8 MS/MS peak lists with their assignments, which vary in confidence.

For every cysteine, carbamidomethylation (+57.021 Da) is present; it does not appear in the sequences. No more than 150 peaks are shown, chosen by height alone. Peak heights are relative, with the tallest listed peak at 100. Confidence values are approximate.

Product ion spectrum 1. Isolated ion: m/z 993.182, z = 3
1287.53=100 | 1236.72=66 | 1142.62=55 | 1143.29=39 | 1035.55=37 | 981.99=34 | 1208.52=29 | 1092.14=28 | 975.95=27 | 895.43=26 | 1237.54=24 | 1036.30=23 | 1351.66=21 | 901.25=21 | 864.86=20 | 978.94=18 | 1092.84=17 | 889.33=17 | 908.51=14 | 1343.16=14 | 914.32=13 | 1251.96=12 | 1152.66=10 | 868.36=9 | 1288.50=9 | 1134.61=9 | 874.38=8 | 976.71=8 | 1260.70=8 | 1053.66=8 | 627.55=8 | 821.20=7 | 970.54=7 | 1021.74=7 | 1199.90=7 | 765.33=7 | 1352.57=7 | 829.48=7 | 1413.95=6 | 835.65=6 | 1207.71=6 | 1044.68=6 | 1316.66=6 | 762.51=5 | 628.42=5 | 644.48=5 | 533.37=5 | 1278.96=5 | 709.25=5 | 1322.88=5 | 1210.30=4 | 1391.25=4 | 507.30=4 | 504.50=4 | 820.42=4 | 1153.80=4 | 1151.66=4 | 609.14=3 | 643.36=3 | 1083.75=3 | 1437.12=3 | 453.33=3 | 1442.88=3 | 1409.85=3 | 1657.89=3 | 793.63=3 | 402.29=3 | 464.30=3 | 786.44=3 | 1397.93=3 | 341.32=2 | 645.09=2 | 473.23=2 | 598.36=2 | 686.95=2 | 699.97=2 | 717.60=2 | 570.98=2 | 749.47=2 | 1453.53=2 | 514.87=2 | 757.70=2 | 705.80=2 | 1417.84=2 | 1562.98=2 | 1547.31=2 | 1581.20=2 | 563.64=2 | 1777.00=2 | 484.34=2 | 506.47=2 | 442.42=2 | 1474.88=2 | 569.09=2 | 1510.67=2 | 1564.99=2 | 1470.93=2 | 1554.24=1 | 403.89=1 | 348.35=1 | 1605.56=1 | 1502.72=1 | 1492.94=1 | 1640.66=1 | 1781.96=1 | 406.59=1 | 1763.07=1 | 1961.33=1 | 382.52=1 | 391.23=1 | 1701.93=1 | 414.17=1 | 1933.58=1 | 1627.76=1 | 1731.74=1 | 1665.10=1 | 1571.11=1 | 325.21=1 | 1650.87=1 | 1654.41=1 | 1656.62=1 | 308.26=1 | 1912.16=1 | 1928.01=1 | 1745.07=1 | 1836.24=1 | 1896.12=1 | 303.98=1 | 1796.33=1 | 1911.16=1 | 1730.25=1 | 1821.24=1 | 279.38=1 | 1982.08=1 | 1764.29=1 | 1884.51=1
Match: YNQTGMTLNQVAQIQAGLQYKPQVQR
Estimated probability: 0.50
Competing matches: YNQTGMTLNQVAQLQAGLQYKPQVQR (0.40)
These differ only by I and L, which have the same mass.
Measured neutral mass: 2976.524 Da
Peaks accounted for (top candidate):
mz,ion
402.29,y3
627.55,y5
1287.53,y11
644.48,y11(2+)
864.86,y15(2+)
914.32,y16(2+)
1035.55,y18(2+)
1142.62,y20(2+)
1207.71,y21(2+)
507.30,b4
1151.66,b10
1134.61,b10-NH3
1288.50,y11 iso1

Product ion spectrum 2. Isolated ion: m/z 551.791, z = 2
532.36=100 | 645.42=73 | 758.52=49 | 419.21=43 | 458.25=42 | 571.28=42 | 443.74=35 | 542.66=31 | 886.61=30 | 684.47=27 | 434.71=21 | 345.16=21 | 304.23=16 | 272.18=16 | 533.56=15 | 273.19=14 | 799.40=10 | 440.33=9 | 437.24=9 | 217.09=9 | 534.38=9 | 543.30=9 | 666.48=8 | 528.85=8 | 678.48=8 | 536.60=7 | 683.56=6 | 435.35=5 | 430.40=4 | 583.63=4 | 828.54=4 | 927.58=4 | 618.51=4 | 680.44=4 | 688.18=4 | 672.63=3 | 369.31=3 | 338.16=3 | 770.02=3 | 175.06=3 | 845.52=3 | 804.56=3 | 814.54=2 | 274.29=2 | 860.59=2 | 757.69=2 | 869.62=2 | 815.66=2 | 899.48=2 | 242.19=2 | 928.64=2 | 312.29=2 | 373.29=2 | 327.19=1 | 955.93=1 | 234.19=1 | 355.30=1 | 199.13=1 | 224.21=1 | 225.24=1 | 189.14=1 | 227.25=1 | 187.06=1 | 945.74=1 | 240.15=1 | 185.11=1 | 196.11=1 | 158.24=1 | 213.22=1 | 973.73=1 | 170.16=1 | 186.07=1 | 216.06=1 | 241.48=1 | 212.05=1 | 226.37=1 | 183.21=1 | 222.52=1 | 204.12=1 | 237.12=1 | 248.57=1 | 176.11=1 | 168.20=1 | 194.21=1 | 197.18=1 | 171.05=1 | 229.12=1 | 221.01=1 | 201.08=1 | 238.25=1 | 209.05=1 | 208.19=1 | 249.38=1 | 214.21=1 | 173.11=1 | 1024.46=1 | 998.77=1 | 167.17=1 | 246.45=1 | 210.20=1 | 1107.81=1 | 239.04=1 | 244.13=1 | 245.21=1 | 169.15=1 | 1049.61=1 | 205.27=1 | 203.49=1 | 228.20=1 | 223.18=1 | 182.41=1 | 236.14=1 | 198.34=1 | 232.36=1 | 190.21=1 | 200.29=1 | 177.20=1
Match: SEQLILDER
Estimated probability: 0.99
Competing matches: n/a
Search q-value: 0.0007
Measured neutral mass: 1101.567 Da
Peaks accounted for:
mz,ion
175.06,y1
304.23,y2
419.21,y3
532.36,y4
645.42,y5
758.52,y6
886.61,y7
443.74,y7(2+)
217.09,b2
345.16,b3
458.25,b4
571.28,b5
684.47,b6
799.40,b7
434.71,y7-H2O(2+)
440.33,b4-H2O
666.48,b6-H2O
542.66,p-H2O(2+)
533.56,y4 iso1

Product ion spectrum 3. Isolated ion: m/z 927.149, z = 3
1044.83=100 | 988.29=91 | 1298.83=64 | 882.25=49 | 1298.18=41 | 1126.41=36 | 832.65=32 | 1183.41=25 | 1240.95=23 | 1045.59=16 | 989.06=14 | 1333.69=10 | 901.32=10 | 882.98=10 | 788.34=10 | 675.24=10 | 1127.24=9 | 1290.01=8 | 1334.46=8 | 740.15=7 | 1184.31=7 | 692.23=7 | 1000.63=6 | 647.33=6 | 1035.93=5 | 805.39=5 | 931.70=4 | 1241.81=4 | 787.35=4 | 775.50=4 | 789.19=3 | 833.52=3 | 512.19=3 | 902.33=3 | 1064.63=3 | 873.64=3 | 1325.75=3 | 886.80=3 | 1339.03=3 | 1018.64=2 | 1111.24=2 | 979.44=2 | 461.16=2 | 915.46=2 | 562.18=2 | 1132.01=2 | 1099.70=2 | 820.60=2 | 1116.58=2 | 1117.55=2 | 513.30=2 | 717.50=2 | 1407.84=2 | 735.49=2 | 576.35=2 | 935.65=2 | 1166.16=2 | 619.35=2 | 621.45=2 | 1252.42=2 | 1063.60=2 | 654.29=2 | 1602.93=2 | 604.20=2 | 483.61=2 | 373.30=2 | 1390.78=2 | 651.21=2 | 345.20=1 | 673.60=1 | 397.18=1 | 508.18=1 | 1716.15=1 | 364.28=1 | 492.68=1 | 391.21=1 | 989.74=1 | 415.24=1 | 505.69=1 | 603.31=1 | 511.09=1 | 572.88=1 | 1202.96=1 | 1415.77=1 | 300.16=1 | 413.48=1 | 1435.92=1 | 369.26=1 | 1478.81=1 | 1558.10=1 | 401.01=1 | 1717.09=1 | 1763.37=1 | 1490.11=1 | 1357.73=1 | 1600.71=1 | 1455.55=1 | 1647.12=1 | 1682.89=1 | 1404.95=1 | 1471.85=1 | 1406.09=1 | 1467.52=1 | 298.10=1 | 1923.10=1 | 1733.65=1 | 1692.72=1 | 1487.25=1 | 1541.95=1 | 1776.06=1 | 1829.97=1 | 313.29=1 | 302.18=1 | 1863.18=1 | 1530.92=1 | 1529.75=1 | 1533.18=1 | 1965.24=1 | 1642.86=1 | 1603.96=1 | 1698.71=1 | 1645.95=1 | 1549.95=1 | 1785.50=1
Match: LADDNYLLVVNAANTEKDFNWILK
Estimated probability: 0.99
Competing matches: n/a
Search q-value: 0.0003
Measured neutral mass: 2778.425 Da
Peaks accounted for:
mz,ion
820.60,y6
647.33,y10(2+)
1407.84,y11
740.15,y12(2+)
775.50,y13(2+)
832.65,y14(2+)
882.25,y15(2+)
931.70,y16(2+)
988.29,y17(2+)
1044.83,y18(2+)
1126.41,y19(2+)
1183.41,y20(2+)
1240.95,y21(2+)
1298.18,y22(2+)
1333.69,y23(2+)
692.23,b6
805.39,b7
1116.58,b10
1111.24,b20(2+)
1290.01,y22-NH3(2+)
512.19,b5-NH3
675.24,b6-NH3
787.35,b7-H2O
788.34,b7-NH3
901.32,b8-NH3
1000.63,b9-NH3
1099.70,b10-NH3
789.19,b7-NH3 iso1
902.33,b8-NH3 iso1

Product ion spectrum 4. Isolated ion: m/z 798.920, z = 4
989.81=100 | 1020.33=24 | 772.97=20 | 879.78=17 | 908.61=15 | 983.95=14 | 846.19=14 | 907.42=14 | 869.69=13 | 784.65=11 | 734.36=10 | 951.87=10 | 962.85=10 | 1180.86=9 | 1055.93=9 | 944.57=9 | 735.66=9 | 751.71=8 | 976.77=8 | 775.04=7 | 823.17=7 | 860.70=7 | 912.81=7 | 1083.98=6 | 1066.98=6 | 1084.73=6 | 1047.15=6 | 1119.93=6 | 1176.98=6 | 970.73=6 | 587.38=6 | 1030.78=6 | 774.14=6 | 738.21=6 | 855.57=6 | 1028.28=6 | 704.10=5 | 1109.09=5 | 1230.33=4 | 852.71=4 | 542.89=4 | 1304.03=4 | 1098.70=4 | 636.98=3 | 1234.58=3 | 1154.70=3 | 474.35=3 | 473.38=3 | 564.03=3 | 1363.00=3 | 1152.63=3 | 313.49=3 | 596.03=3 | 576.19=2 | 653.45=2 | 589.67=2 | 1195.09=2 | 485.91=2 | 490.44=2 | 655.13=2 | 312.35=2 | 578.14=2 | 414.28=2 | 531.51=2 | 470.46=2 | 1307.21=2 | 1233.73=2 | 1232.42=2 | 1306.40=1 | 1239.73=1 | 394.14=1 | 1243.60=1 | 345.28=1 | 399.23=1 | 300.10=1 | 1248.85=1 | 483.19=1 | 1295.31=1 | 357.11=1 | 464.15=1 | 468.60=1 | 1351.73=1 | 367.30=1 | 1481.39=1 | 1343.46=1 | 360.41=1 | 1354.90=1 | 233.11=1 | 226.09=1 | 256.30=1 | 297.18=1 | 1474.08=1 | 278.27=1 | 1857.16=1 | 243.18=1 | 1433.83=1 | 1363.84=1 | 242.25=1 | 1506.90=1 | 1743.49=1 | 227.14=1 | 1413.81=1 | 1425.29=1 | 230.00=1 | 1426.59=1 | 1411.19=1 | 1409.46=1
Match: KLINESGIDLASNFDNRPFIDVFLEPTK
Estimated probability: 0.99
Competing matches: n/a
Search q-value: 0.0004
Measured neutral mass: 3191.651 Da
Peaks accounted for:
mz,ion
474.35,y4
587.38,y5
734.36,y6
653.45,y11(2+)
846.19,y14(2+)
1020.33,y17(2+)
1055.93,y18(2+)
704.10,y18(3+)
1363.00,y24(2+)
855.57,b8
970.73,b9
485.91,b9(2+)
1154.70,b11
751.71,b14(2+)
944.57,b17(2+)
1180.86,b21(2+)
1230.33,b22(2+)
869.69,b23(3+)
907.42,b24(3+)
983.95,b18-H2O(2+)

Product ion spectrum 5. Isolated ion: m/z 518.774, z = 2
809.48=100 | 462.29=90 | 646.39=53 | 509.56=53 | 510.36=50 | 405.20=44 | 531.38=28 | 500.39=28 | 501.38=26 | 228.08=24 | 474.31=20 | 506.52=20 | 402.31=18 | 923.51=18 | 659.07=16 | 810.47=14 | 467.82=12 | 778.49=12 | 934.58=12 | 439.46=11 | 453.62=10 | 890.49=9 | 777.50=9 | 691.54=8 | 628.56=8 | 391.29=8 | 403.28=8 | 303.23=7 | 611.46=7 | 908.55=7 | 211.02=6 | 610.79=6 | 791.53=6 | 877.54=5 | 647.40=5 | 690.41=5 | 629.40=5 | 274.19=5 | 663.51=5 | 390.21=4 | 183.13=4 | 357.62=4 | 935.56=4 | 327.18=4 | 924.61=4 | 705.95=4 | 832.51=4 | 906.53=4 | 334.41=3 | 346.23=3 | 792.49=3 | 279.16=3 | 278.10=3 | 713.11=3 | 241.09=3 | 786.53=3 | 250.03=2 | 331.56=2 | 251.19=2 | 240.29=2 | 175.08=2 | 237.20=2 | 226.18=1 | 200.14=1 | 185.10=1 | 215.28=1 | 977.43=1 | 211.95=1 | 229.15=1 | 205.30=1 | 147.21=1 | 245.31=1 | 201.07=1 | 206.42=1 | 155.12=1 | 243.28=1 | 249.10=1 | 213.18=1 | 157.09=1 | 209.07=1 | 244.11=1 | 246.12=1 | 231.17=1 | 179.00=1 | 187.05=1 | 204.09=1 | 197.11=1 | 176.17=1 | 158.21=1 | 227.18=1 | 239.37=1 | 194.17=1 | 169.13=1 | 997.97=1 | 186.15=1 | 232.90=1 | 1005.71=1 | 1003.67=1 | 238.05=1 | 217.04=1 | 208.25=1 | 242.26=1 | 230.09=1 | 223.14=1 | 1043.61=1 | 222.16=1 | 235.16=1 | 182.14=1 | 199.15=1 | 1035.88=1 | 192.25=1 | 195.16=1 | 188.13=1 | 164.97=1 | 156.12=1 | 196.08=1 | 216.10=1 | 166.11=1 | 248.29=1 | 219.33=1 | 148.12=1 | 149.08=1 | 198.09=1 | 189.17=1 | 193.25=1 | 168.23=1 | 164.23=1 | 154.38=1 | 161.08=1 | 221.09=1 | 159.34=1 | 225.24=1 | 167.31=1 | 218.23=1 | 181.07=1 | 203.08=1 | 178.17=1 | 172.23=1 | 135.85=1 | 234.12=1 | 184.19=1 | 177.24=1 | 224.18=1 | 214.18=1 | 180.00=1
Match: INYDEVRK
Estimated probability: 0.99
Competing matches: n/a
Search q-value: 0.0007
Measured neutral mass: 1035.533 Da
Peaks accounted for:
mz,ion
303.23,y2
402.31,y3
531.38,y4
646.39,y5
809.48,y6
405.20,y6(2+)
923.51,y7
462.29,y7(2+)
228.08,b2
391.29,b3
890.49,b7
791.53,y6-H2O
906.53,y7-NH3
509.56,p-H2O(2+)
647.40,y5 iso1
810.47,y6 iso1
924.61,y7 iso1

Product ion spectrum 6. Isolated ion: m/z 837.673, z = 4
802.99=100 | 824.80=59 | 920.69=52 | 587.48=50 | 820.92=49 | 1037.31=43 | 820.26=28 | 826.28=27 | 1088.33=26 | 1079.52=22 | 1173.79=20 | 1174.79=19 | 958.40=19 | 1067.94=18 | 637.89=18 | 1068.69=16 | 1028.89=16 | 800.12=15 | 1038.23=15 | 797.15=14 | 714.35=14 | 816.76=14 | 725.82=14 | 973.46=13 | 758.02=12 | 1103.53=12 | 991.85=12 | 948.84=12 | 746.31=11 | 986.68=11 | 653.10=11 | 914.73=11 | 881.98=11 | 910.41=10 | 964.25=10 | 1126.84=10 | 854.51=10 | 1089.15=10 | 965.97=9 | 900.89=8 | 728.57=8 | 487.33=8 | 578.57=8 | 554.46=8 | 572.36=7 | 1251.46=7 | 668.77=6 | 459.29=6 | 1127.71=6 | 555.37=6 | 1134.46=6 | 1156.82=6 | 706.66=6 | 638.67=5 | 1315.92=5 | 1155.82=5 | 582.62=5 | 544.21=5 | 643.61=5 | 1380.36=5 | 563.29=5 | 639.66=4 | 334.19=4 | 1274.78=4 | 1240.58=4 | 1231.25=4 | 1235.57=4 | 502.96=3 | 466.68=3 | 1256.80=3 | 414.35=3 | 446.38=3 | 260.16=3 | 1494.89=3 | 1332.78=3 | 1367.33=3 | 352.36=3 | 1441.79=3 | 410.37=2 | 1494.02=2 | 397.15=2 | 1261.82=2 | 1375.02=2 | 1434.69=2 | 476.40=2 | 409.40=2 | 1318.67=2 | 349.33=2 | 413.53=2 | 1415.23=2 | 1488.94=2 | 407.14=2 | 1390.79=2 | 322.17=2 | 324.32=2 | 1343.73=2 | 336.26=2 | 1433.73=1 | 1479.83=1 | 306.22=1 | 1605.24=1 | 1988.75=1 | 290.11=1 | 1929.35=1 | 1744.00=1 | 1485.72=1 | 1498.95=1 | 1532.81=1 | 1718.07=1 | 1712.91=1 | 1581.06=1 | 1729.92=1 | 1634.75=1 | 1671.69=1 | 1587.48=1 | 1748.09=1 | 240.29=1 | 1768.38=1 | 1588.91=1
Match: DNQTIDAIPVRNEMYQGQTPQSFNINLLK
Estimated probability: 0.90
Competing matches: n/a
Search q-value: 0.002
Measured neutral mass: 3346.663 Da
Peaks accounted for:
mz,ion
260.16,y2
487.33,y4
714.35,y6
1173.79,y10
587.48,y10(2+)
1274.78,y11
637.89,y11(2+)
459.29,b4
572.36,b5
973.46,b17(2+)
1037.31,b18(2+)
1088.33,b19(2+)
1256.80,y11-H2O
1441.79,y13-H2O
881.98,y23-H2O(3+)
854.51,b8-NH3
964.25,y25(3+) or b17-H2O(2+)
1028.89,b18-H2O(2+) or b18-NH3(2+)
1174.79,y10 iso1

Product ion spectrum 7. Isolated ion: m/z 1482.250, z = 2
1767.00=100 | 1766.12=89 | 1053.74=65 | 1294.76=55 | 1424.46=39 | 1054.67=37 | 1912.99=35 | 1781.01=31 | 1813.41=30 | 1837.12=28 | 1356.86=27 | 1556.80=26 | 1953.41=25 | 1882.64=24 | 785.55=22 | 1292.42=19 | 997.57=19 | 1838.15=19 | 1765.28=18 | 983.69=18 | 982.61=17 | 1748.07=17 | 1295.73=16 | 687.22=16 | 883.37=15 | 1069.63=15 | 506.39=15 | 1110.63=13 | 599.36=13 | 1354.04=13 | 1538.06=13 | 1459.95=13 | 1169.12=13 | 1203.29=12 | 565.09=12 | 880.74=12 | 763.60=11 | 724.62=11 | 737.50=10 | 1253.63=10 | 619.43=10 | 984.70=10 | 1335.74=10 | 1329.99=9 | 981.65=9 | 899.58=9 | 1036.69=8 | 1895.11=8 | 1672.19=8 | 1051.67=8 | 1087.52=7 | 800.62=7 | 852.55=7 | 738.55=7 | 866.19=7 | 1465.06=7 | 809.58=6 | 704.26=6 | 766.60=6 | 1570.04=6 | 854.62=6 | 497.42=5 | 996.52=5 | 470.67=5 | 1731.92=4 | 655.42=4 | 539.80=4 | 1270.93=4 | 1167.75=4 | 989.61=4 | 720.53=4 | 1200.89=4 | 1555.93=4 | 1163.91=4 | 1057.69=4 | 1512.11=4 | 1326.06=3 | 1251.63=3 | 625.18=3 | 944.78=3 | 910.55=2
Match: VTTAIEAIVDDAPIMEQIATDFLETTR
Estimated probability: 0.90
Competing matches: n/a
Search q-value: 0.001
Measured neutral mass: 2962.485 Da
Peaks accounted for:
mz,ion
506.39,y4
619.43,y5
766.60,y6
982.61,y8
1053.74,y9
1294.76,y11
883.37,y15(2+)
1036.69,y9-NH3
1748.07,y15-NH3
880.74,b9-H2O
1110.63,b11-H2O
1781.01,b17-NH3
1054.67,y9 iso1
1295.73,y11 iso1

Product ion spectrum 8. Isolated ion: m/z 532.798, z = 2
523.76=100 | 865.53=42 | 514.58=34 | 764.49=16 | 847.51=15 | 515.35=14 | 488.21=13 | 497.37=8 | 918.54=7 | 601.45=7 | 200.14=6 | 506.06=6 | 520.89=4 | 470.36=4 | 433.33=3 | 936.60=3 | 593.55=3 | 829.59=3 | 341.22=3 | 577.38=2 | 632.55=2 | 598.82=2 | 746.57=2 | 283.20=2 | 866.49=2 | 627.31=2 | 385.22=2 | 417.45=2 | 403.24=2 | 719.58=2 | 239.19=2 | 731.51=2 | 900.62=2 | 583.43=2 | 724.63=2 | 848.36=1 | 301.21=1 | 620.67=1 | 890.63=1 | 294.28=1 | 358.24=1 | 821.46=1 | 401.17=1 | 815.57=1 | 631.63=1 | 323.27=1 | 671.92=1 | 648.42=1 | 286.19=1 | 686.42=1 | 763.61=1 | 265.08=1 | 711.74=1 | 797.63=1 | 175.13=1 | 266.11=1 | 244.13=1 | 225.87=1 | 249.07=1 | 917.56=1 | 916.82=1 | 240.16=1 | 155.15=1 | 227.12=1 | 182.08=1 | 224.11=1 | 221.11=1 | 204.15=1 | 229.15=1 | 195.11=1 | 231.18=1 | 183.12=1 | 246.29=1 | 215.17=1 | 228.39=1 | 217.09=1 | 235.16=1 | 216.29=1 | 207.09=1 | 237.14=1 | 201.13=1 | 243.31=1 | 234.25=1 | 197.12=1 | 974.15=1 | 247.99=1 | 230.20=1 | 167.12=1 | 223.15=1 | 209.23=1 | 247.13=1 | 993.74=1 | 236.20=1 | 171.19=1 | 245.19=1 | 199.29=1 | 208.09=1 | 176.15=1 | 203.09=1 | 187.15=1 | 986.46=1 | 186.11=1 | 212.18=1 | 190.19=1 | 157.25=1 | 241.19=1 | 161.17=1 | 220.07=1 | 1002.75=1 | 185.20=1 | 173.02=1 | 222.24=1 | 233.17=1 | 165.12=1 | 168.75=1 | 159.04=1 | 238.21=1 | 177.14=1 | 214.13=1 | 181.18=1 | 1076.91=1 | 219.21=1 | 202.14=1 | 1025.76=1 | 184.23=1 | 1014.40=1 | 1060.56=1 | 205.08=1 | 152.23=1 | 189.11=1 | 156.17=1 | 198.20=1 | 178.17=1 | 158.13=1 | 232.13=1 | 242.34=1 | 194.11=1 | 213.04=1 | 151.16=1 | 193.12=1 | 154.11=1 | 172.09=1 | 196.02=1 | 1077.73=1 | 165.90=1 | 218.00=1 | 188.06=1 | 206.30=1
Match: AKTYIFGHK
Estimated probability: 0.99
Competing matches: n/a
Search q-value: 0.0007
Measured neutral mass: 1063.581 Da
Peaks accounted for:
mz,ion
341.22,y3
488.21,y4
601.45,y5
764.49,y6
865.53,y7
433.33,y7(2+)
497.37,y8(2+)
200.14,b2
577.38,b5
918.54,b8
470.36,y4-H2O
847.51,y7-H2O
283.20,b3-H2O
523.76,p-H2O(2+)
848.36,y7-H2O iso1
866.49,y7 iso1

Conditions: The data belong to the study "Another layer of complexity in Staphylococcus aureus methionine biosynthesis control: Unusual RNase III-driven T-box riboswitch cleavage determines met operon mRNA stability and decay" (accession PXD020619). Taxon: Staphylococcus aureus subsp. aureus str. Newman. Proteolytic enzyme: trypsin. Fragment tolerance: 0.5 m/z.